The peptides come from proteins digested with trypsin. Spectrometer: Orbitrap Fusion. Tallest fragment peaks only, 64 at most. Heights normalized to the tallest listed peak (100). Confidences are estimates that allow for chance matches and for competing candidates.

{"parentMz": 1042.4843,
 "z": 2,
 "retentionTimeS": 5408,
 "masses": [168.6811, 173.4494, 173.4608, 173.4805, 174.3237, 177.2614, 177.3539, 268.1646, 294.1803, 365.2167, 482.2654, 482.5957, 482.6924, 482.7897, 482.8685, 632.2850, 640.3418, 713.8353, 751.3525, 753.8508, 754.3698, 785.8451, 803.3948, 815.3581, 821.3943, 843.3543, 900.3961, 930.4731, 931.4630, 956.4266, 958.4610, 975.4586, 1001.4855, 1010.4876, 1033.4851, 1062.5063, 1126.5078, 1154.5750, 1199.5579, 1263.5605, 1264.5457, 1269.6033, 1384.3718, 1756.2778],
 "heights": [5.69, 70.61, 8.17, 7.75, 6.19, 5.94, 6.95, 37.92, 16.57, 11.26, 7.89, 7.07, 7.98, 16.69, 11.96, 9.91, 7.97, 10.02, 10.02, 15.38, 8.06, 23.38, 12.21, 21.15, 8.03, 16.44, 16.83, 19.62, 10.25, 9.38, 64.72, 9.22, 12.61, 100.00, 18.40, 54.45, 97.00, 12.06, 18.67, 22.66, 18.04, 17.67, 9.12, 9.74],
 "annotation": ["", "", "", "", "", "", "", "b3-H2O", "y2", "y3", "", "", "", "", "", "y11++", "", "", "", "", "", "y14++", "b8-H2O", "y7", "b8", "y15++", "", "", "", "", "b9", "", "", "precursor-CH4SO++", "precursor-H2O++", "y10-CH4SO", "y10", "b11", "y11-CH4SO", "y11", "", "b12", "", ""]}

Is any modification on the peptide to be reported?
Yes, it carries oxidation on M16.

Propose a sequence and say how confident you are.
ATLLDGSYHPVDSSEM[+15.9949]AFK, confident

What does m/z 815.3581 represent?
m/z 815.3581 is labelled y7, which refers to the last 7 residues (SSEMAFK), charge 1+.